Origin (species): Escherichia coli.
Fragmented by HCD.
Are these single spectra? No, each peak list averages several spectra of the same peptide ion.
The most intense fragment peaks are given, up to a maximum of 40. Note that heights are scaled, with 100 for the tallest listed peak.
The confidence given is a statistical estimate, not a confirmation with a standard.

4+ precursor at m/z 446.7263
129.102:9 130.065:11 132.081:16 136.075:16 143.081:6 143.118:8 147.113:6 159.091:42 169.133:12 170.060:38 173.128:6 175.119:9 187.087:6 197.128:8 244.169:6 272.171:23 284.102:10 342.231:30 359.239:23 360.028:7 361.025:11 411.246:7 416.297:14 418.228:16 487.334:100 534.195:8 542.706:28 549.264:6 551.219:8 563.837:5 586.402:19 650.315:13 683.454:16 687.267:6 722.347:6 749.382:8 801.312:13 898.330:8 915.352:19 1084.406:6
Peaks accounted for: y1+ = 147.113, y3+ = 416.297, y4+ = 487.334, y4++ = 244.169, y5+ = 586.402, y6+ = 683.454, y6++ = 342.231, b9++ = 551.219, y1-H2O+ = 129.102, b2-NH3+ = 284.102, b9-NH3+ = 1084.406, b9-NH3++ = 542.706, int PV-CO = 169.133, int PV = 197.128, immonium W = 159.091
ID: WNNNRN[Deamidated]GEDPVAIRK
Confidence: weak
Could also be: WNNN[Deamidated]RNGEDPVAIRK (very weak); WNN[Deamidated]NRNGEDPVAIRK (very weak)
The doubt is over which residue is modified.
From protein: Succinate dehydrogenase flavoprotein subunit (sdhA, P0AC41)
Location: 447-461
Species: Escherichia coli